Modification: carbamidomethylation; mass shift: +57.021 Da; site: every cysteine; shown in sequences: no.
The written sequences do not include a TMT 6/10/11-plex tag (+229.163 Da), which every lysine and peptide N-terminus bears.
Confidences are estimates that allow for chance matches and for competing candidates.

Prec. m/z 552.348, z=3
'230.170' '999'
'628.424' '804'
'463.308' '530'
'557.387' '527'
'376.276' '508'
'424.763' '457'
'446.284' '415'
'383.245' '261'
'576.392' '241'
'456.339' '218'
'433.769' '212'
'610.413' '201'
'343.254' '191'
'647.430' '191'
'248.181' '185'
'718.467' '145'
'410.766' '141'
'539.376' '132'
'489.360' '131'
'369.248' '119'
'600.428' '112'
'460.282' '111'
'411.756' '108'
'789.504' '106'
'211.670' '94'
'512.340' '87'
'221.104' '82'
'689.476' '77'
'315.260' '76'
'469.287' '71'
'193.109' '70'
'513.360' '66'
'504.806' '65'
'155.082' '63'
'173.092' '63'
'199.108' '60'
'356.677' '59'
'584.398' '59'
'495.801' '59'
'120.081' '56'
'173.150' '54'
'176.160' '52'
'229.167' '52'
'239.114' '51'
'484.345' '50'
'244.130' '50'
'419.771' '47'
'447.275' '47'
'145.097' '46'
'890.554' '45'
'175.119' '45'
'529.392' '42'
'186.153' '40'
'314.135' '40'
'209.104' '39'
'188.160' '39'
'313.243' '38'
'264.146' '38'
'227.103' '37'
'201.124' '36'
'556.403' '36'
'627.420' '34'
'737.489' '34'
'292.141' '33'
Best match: LLTAHTAAALSK, probability 99%
Modifications: only the fixed ones; Molecular formula: C69[13C]8H133N17[15N]2O20; Cleavages seen: 11 of 11; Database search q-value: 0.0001; Protein: NADH dehydrogenase (Ubiquinone) flavoprotein 3 (Ndufv3, Q91WP8); Position in protein: 67-78; Measured neutral mass: 1654.022 Da; Order not shown by the fragments: none
Labelled peaks: [(145.097, "TA-CO internal"), (155.082, "TA-H2O internal"), (173.092, "TA internal"), (201.124, "LS internal"), (209.104, "AH internal"), (221.104, "HT-H2O internal"), (230.170, "cleaved tag"), (239.114, "HT internal"), (244.130, "TAA internal"), (315.260, "a1"), (343.254, "b1"), (376.276, "y1"), (383.245, "b5 2+"), (424.763, "b6-H2O 2+"), (433.769, "b6 2+"), (446.284, "y2-NH3"), (456.339, "b2"), (460.282, "b7-H2O 2+"), (463.308, "y2"), (469.287, "b7 2+"), (495.801, "b8-H2O 2+"), (504.806, "b8 2+"), (529.392, "a3"), (539.376, "b3-H2O"), (557.387, "b3"), (576.392, "y3"), (600.428, "a4"), (610.413, "b4-H2O"), (628.424, "b4"), (647.430, "y4"), (718.467, "y5"), (789.504, "y6"), (890.554, "y7")]

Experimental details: The sample was obtained from Mus musculus. The digestion used trypsin. The instrument in this experiment was Q Exactive HF.